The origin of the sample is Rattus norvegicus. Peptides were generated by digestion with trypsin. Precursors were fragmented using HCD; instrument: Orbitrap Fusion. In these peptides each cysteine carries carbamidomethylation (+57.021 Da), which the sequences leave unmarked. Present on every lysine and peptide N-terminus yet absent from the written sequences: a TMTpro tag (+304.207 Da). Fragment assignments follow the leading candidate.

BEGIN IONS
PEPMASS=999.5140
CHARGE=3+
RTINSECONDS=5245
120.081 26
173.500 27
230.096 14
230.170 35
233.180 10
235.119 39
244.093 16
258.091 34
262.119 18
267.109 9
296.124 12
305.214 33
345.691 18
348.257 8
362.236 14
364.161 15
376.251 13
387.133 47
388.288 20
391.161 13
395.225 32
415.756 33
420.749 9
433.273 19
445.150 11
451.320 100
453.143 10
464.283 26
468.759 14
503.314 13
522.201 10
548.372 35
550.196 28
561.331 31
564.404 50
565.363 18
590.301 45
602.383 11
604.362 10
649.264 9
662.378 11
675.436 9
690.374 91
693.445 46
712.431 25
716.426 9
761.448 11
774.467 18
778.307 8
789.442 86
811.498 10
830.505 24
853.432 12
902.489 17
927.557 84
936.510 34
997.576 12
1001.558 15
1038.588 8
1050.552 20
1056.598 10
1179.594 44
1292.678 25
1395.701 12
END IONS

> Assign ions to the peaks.
120.081 imm(F) | 230.096 PC-CO internal | 235.119 PH internal | 244.093 NE internal | 258.091 PC internal | 262.119 FN internal | 267.109 HE internal | 305.214 intact tag | 362.236 b1 | 364.161 EPH internal | 387.133 PCE internal | 391.161 FNE internal | 415.756 y4++ | 433.273 b2 | 451.320 y1 | 453.143 CEY internal | 464.283 y5++ | 550.196 PCEY internal | 561.331 b3 | 564.404 y2 | 649.264 PCEYV internal | 662.378 a4 | 675.436 y3-H2O | 690.374 b4 | 693.445 y3 | 761.448 a5 | 778.307 PCEYVE internal | 789.442 b5 | 830.505 y4 | 927.557 y5 | 936.510 b6 | 1038.588 y6-H2O | 1050.552 b7 | 1056.598 y6 | 1179.594 b8 | 1292.678 b9

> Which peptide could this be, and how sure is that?
GAQEVFNELPCEYVEPHELK
Probability: 99%

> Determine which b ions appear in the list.
b1, b2, b3, b4, b5, b6, b7, b8 and b9.

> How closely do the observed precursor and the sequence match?
The computed m/z is 999.5155; the error is therefore -1.5 ppm.

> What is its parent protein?
Alpha-aminoadipic semialdehyde synthase, mitochondrial (Aass, A2VCW9), residues 230 to 249.